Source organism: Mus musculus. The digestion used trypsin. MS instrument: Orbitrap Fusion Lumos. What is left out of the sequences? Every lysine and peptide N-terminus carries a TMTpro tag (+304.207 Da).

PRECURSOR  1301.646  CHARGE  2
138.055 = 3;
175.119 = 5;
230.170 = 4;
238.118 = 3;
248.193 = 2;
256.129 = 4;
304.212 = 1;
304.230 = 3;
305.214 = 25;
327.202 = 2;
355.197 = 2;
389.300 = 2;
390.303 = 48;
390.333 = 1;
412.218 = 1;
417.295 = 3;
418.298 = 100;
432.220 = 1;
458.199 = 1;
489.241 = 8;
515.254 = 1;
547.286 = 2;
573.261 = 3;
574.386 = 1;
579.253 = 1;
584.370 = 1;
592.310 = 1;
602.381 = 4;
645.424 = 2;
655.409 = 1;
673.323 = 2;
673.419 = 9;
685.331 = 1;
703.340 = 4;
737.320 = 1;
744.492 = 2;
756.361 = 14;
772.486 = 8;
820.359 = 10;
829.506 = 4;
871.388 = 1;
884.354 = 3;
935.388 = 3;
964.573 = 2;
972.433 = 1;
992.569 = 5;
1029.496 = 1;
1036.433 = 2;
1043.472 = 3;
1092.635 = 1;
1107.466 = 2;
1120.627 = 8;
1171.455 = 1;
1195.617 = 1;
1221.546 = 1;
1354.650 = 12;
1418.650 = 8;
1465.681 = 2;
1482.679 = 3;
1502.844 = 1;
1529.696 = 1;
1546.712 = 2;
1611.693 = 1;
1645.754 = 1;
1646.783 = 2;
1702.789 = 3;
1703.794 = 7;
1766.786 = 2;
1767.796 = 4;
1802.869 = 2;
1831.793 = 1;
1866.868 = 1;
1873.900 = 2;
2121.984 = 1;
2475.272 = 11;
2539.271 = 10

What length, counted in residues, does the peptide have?
Residue count: 21.

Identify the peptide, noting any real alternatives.
IPSAVGYQPTLATDM[Oxidation]GTM[Oxidation]QER, almost certain

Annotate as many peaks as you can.
  175.119 y1
  238.118 int PSA-H2O
  256.129 int PSA
  305.214 intact tag
  355.197 int PSAV
  390.303 a1
  412.218 int PSAVG
  418.298 b1
  432.220 y3
  515.254 y4-CH4SO
  574.386 a3
  579.253 y4
  584.370 b3-H2O
  602.381 b3
  645.424 a4
  655.409 b4-H2O
  673.323 y6-CH4SO
  673.419 b4
  737.320 y6
  744.492 a5
  772.486 b5
  820.359 y7-CH4SO
  829.506 b6
  884.354 y7
  935.388 y8-CH4SO
  964.573 a7
  992.569 b7
  1036.433 y9-CH4SO
  1092.635 a8
  1107.466 y10-CH4SO
  1120.627 b8
  1171.455 y10
  1418.650 y13-CH4SO
  1502.844 b12
  1546.712 y14-CH4SO
  1766.786 y16-CH4SO

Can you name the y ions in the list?
y1, y3, y4, y6, y7 and y10.

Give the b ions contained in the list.
b1, b3, b4, b5, b6, b7, b8 and b12.

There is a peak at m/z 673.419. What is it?
What appears at m/z 673.419 is b4, namely the first 4 residues (IPSA), charge 1+.